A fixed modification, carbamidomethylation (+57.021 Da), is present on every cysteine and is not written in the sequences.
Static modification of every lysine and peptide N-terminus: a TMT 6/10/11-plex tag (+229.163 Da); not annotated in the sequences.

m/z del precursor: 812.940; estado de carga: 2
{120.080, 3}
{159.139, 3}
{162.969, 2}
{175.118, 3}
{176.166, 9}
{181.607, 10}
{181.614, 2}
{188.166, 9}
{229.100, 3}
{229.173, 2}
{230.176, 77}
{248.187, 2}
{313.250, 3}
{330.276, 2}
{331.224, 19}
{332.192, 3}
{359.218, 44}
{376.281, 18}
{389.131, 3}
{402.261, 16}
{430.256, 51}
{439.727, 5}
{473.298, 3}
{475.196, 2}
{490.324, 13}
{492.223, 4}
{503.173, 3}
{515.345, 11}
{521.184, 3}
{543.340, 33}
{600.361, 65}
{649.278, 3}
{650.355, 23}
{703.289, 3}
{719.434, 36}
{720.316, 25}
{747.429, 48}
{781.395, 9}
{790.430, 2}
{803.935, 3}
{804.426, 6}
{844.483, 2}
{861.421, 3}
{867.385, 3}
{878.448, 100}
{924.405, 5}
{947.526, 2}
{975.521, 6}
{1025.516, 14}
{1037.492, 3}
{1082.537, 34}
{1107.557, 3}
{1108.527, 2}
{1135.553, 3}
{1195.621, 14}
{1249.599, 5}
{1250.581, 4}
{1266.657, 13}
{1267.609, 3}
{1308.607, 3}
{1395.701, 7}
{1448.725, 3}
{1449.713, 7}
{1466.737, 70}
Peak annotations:
* 878.448 = y5
* 600.361 = b4
* 430.256 = b2
* 747.429 = b5
* 359.218 = b1
* 719.434 = a5
* 1082.537 = y7
* 543.340 = b3
* 650.355 = y3
* 331.224 = a1
* 376.281 = y1
* 402.261 = a2
* 1025.516 = y6
* 1195.621 = y8
* 1266.657 = y9
* 490.324 = y2
* 515.345 = a3
* 781.395 = y4
* 975.521 = b7
* 804.426 = precursor-NH3^2
* 1249.599 = b9
* 439.727 = y5^2
* 803.935 = precursor-H2O^2
* 861.421 = y5-NH3
* 229.100 = PM internal
* 1135.553 = b8
* 1107.557 = a8
* 473.298 = y2-NH3
* 389.131 = PMC internal
* 120.080 = Imm-F
* 844.483 = b6
* 947.526 = a7
Putative IDs:
- EALGFPMCNK, 99%
PTMs: only the fixed ones
Share of listed intensity explained: 68%
Bonds covered: 9 of 9
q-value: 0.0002
Protein: Glycine--tRNA ligase alpha subunit (glyQ, P67026)
Location: 292-301
Observed mass: 1623.865 Da
Residues the ladder does not order: none

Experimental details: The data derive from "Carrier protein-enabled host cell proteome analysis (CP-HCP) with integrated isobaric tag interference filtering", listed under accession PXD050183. Sample organism: Escherichia coli. DH5-alpha E. coli grown in LB, lysed, trypsin-digested, TMT-labelled and multiplexed with varying carrier proteome and BSA; analysed on Orbitrap Fusion by data-dependent MS2 or SPS-MS3 with real-time search. Recorded for this sample: strain: DH5-alpha; material: cell lysate digest; medium: LB broth. The enzyme used for digestion was trypsin. The peptide ions were fragmented by HCD; the mass spectrometer was Orbitrap Fusion.